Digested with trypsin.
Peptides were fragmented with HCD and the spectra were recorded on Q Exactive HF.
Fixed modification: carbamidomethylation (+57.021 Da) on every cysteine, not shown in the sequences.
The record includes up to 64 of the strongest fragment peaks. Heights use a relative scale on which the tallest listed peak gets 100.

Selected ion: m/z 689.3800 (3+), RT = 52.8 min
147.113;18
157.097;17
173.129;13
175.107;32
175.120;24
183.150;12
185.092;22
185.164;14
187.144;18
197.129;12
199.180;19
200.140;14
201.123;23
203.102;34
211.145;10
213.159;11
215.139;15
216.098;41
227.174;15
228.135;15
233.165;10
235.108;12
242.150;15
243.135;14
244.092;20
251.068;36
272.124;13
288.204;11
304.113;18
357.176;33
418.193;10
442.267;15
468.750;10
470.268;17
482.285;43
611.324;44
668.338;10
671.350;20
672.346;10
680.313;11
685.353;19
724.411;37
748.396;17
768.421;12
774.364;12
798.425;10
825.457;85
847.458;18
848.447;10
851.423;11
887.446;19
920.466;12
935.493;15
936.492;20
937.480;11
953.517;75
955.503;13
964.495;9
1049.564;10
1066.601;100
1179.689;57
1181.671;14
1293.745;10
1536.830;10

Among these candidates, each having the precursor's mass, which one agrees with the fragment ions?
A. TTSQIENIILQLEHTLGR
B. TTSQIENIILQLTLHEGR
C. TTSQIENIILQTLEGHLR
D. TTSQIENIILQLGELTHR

C.

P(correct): 0.99
Interpreted peaks: 1066.601 (y9); 825.457 (y7); 953.517 (y8); 1179.689 (y10); 611.324 (y5); 482.285 (y4); 216.098 (int. SQ); 724.411 (y6); 203.102 (b2); 357.176 (int. IEN); 175.107 (a2); 175.120 (y1); 185.092 (b2-H2O); 244.092 (int. EN); 936.492 (y8-NH3); 199.180 (int. II-CO); 887.446 (b8); 187.144 (int. TL-CO); 228.135 (int. NI); 227.174 (int. II); 242.150 (int. QI); 215.139 (int. TL); 200.140 (int. NI-CO); 243.135 (int. IE); 272.124 (b3-H2O); 197.129 (int. TL-H2O); 774.364 (b7); 288.204 (y2); 468.750 (y8-NH3 2+); 418.193 (b4); 1049.564 (y9-NH3)